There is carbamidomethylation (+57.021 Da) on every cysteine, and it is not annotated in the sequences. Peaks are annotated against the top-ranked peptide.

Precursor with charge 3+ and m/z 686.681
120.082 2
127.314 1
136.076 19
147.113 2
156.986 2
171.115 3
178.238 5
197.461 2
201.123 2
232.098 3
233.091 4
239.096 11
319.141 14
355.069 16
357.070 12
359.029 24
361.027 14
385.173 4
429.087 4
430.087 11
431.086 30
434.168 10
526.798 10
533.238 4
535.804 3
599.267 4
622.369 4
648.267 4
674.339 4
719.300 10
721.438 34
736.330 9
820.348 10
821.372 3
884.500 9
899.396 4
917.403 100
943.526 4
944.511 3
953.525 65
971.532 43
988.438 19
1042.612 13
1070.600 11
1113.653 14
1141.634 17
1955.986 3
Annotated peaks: 136.08 [immonium Y], 171.12 [VA internal], 319.14 [y2], 385.17 [PTAD internal], 434.17 [y3], 526.80 [b10-H2O 2+], 533.24 [y4], 535.80 [b10 2+], 599.27 [PTADVD internal], 622.37 [b6], 648.27 [y5], 719.30 [y6], 721.44 [b7], 820.35 [y7], 884.50 [b8], 899.40 [y8-H2O], 917.40 [y8], 953.53 [b9-H2O], 971.53 [b9], 988.44 [y9], 1042.61 [a10], 1070.60 [b10], 1141.63 [b11]
Possible sequences:
1. ALRPPSVYSVAPTADVDHY, high
Mods: none
Molecular formula: C93H140N24O29
Monoisotopic mass: 2057.0218 Da
Matched intensity: 69%
Cleavages seen: 12 of 18
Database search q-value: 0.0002

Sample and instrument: Organisms in this study: Spodoptera frugiperda and Trichoplusia ni. Conditions of this sample: strain: High Five; material: cells; extract: tryptic peptides, high pH reversed-phase prefractionated; method: MaxQuant Andromeda peak list, HCD FTMS. The digesting enzyme was trypsin. Note that fragments of known charge are reported as if singly charged.